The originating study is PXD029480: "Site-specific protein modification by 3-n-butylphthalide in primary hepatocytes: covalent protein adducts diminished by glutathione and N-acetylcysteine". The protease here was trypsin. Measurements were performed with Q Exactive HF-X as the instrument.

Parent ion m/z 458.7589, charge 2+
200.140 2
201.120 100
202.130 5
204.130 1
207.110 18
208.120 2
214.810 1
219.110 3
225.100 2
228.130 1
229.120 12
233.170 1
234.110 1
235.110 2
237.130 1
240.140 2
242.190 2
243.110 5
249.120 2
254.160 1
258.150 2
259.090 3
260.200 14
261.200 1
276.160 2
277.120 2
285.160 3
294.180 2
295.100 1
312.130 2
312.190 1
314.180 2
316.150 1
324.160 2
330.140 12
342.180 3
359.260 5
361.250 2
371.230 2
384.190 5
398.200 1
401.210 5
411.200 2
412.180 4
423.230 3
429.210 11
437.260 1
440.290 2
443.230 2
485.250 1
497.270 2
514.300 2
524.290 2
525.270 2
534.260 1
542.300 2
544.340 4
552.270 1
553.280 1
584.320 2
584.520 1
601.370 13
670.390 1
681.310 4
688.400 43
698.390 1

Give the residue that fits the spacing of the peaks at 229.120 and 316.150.
The peaks are 87.030 apart, matching serine (S) with residue mass 87.032.

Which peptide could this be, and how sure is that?
1) DLSGGQVLK | 95%

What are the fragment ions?
260.20  y2
359.26  y3
544.34  y5
601.37  y6
688.40  y7
229.12  b2
316.15  b3
670.39  y7-H2O
412.18  b5-H2O
201.12  a2
243.11  internal GGQ
330.14  internal SGGQ
342.18  internal GGQV

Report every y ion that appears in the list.
y2, y3, y5, y6 and y7.

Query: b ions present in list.
b2 and b3.

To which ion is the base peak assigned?
m/z 201.120 is assigned as a2, that is, the first 2 residues (DL), charge 1+, minus CO.

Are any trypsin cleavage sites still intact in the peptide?
Zero.